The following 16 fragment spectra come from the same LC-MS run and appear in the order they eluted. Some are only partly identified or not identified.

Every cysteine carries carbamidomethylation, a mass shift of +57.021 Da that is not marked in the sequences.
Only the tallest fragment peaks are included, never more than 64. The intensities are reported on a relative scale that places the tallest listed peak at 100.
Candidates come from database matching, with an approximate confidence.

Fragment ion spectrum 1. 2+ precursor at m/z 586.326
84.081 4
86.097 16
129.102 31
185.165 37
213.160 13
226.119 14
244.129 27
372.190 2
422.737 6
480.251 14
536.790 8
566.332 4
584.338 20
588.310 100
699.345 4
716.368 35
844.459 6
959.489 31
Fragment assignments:
* 588.310 = y5
* 716.368 = y6
* 844.459 = y7
* 422.737 = y7++
* 959.489 = y8
* 480.251 = y8++
* 536.790 = y9++
* 213.160 = b2
* 584.338 = b5
* 699.345 = y6-NH3
* 566.332 = b5-H2O
* 185.165 = a2
* 226.119 = int(QP)
* 244.129 = int(DK)
* 372.190 = int(DKQ)
* 84.081 = immonium K-NH3
* 86.097 = immonium L/I
Possible identities: {"VIDKQPTSQR": "secure"}

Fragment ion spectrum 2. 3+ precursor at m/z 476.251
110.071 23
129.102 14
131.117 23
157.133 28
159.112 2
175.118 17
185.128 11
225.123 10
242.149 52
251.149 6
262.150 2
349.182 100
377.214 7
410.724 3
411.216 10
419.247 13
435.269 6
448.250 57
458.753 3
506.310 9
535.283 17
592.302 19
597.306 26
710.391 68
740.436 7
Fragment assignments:
* 175.118 = y1
* 262.150 = y2
* 349.182 = y3
* 448.250 = y4
* 535.283 = y5
* 592.302 = y6
* 185.128 = b2
* 435.269 = b4
* 506.310 = b5
* 157.133 = a2
* 251.149 = int(IH)
* 110.071 = immonium H
Possible identities: {"ALIHAGTGNGSVSSR": "uncertain", "AIIHAGTGNGSVSSR": "uncertain"}
Mass alone cannot separate the I and L versions.

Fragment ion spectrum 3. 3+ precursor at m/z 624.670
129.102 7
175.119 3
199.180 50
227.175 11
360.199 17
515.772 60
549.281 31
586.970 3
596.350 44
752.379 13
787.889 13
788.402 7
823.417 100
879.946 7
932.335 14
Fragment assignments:
* 175.119 = y1
* 360.199 = y3
* 515.772 = y9++
* 752.379 = y13++
* 823.417 = y15++
* 549.281 = y15+++
* 586.970 = y16+++
* 227.175 = b2
* 199.180 = a2
Possible identities: {"IIAATKEDLRQSADQGR": "probable"}

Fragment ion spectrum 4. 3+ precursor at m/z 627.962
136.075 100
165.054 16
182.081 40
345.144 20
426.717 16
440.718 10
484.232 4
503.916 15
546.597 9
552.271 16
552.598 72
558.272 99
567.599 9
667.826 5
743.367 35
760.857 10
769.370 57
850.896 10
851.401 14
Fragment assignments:
* 182.081 = y1
* 345.144 = y2
* 743.367 = b7
* 440.718 = b8++
* 484.232 = b9++
* 769.370 = b14++
* 850.896 = b15++
* 667.826 = b12-H2O++
* 760.857 = b14-NH3++
* 136.075 = immonium Y
* 851.401 = b15++ isotope
Possible identities: {"GVRDVTDHSQKENAYY": "probable"}

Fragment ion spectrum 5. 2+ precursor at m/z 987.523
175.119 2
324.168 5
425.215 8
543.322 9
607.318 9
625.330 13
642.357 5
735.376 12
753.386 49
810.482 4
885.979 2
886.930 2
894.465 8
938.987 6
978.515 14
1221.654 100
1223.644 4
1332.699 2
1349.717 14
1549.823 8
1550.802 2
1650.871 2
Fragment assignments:
* 175.119 = y1
* 543.322 = y5
* 810.482 = y8
* 1221.654 = y13
* 1349.717 = y14
* 1549.823 = y16
* 1650.871 = y17
* 894.465 = y18++
* 324.168 = b3
* 425.215 = b4
* 625.330 = b6
* 753.386 = b7
* 1332.699 = y14-NH3
* 607.318 = b6-H2O
* 735.376 = b7-H2O
* 978.515 = precursor-H2O++
Possible identities: {"VSHTSLQPGGEAPVAPSAIR": "probable"}

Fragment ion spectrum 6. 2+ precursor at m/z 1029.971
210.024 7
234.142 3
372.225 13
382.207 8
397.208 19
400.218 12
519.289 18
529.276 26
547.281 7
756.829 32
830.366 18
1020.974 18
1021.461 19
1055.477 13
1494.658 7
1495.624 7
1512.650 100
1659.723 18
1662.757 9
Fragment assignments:
* 234.142 = y2
* 397.208 = y3
* 1055.477 = y9
* 1512.650 = y14
* 756.829 = y14++
* 1659.723 = y15
* 830.366 = y15++
* 400.218 = b5
* 547.281 = b6
* 1662.757 = b17
* 1494.658 = y14-H2O
* 1495.624 = y14-NH3
* 382.207 = b5-H2O
* 529.276 = b6-H2O
* 372.225 = a5
* 519.289 = a6
* 1020.974 = precursor-H2O++
* 1021.461 = precursor-NH3++
Possible identities: {"AGTGLFPTGSDGRSQDDYSK": "probable"}

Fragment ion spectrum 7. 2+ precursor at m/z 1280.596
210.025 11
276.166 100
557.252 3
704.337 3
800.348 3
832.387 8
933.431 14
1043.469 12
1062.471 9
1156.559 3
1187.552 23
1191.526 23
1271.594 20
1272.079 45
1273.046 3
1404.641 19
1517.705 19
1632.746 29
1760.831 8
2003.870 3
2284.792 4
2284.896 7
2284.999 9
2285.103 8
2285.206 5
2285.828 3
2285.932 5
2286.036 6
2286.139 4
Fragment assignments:
* 276.166 = y2
* 704.337 = y7
* 832.387 = y9
* 933.431 = y10
* 1062.471 = y11
* 1191.526 = y12
* 1404.641 = y14
* 1517.705 = y15
* 1632.746 = y16
* 1760.831 = y17
* 1187.552 = y22++
* 557.252 = b5
* 800.348 = b7
* 1043.469 = b9
* 1156.559 = b10
* 2284.999 = b22
* 1271.594 = precursor-H2O++
* 1272.079 = precursor-NH3++
Possible identities: {"ADEQLNEKDLNVEETGAGNAADTR": "secure"}

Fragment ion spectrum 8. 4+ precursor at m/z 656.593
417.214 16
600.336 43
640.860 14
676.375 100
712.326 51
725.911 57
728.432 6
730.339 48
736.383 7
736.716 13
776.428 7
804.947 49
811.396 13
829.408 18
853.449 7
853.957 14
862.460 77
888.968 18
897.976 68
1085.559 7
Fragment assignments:
* 600.336 = y6
* 728.432 = y7
* 640.860 = y11++
* 676.375 = y12++
* 725.911 = y13++
* 776.428 = y14++
* 804.947 = y15++
* 862.460 = y16++
* 897.976 = y17++
* 736.383 = y21+++
* 417.214 = b4
* 730.339 = b7
* 829.408 = b8
* 853.449 = y16-H2O++
* 888.968 = y17-H2O++
* 712.326 = b7-H2O
* 811.396 = b8-H2O
* 736.716 = y21+++ isotope
Possible identities: {"APTFPESVADGTVATWHKKPGEAVK": "probable"}

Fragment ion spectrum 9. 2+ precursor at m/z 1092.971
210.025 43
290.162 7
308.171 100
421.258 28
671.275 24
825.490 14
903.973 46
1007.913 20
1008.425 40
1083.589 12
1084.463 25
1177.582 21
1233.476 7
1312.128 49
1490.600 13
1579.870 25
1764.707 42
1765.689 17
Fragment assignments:
* 671.275 = y5
* 1233.476 = y10
* 1490.600 = y13
* 1764.707 = y15
* 1007.913 = y17++
* 308.171 = b3
* 421.258 = b4
* 290.162 = b3-H2O
* 1084.463 = precursor-NH3++
Possible identities: {"GLHINCSGLSSSWDNCYSK": "probable"}

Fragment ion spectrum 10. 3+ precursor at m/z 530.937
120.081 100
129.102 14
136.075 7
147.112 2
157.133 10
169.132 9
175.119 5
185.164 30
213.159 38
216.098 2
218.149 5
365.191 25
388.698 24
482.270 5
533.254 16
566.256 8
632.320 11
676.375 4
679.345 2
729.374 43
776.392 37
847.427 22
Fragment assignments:
* 147.112 = y1
* 218.149 = y2
* 533.254 = y5
* 632.320 = y6
* 729.374 = y7
* 365.191 = y7++
* 216.098 = b2
* 129.102 = y1-H2O
* 679.345 = y13-H2O++
* 120.081 = immonium F
Possible identities: {"SQTIDVAFPVADEAK": "probable"}

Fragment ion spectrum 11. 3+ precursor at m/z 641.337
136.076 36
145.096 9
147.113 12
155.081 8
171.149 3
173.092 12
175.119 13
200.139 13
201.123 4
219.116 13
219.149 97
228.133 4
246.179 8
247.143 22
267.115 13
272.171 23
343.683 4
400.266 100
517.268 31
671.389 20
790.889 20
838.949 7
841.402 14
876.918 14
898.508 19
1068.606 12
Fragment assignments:
* 147.113 = y1
* 400.266 = y3
* 898.508 = y8
* 1068.606 = y10
* 247.143 = b2
* 219.149 = a2
* 200.139 = int(NL-CO)
* 228.133 = int(NL)
* 136.076 = immonium Y
Possible identities: {"FVESYDIAVNLGVDPRK": "probable"}

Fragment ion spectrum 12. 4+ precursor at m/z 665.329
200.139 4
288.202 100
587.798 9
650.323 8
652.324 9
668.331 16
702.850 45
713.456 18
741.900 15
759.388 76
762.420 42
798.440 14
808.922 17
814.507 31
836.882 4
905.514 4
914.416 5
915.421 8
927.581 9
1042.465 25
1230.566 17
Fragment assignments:
* 288.202 = y2
* 587.798 = y10++
* 652.324 = y11++
* 702.850 = y12++
* 759.388 = y13++
* 808.922 = y14++
* 668.331 = b7
* 914.416 = b9
* 1042.465 = b10
* 650.323 = b7-H2O
Possible identities: {"HVVGSTSMDQVLTEGREQMAVDIR": "probable"}

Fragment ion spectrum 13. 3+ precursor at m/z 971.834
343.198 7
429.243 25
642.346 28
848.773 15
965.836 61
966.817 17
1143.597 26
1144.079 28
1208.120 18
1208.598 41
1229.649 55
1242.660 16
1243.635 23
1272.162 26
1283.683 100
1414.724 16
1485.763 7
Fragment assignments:
* 429.243 = y4
* 1283.683 = y11
* 642.346 = y11++
* 1414.724 = y12
* 1485.763 = y13
* 1143.597 = y20++
* 1208.120 = y21++
* 1272.162 = y22++
* 1242.660 = b12
* 965.836 = precursor-H2O+++
Possible identities: {"EAGIKEGTEITLWAMPVQRPYNPNAK": "probable"}

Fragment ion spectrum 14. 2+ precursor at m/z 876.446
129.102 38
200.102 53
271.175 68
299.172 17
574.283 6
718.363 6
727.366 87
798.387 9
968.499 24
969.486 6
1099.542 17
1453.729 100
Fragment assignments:
* 798.387 = y6
* 968.499 = y8
* 1099.542 = y9
* 1453.729 = y13
* 727.366 = y13++
* 200.102 = b3
* 299.172 = b4
* 129.102 = y1-H2O
* 718.363 = y13-H2O++
* 271.175 = a4
Possible identities: {"AAGVPGTVMGLWEAHQK": "probable"}

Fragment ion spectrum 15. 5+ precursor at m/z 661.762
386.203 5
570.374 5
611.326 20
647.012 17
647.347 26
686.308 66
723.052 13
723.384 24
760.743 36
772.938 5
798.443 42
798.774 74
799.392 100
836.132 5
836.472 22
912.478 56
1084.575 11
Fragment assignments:
* 570.374 = y5
* 1084.575 = y9
* 611.326 = y10++
* 772.938 = y13++
* 647.012 = y16+++
* 723.052 = y18+++
* 760.743 = y19+++
* 798.443 = y20+++
* 836.132 = y21+++
* 686.308 = b6
* 799.392 = b7
* 912.478 = b8
* 647.347 = y16+++ isotope
* 723.384 = y18+++ isotope
* 798.774 = y20+++ isotope
Possible identities: {"GIRDDELLLLDLHQEPLLHQEAWGLKPR": "probable"}

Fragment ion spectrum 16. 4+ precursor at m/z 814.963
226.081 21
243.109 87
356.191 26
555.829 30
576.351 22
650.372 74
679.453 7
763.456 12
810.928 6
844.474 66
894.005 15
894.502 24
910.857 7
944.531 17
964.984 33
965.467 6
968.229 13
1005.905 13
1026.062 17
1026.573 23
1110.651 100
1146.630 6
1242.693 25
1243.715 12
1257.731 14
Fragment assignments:
* 650.372 = y5
* 763.456 = y6
* 1110.651 = y9
* 555.829 = y9++
* 1257.731 = y10
* 844.474 = y14++
* 894.005 = y15++
* 944.531 = y16++
* 1026.062 = y17++
* 1146.630 = y20++
* 243.109 = b2
* 356.191 = b3
* 226.081 = b2-NH3
* 894.502 = y15++ isotope
Possible identities: {"NQLTAPLKVGAIYTVGPYLFPHLIPQLHR": "probable"}

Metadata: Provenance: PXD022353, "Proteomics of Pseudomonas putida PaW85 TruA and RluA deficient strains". The sample comes from Pseudomonas putida KT2440. The sample: strain: PaW85 (KT2440 isogenic); material: whole cells; genotype: truA deletion; medium: M9 glucose + casamino acids; time: mid-log phase. The enzyme used for digestion was trypsin. Mass spectrometer used: LTQ Orbitrap XL.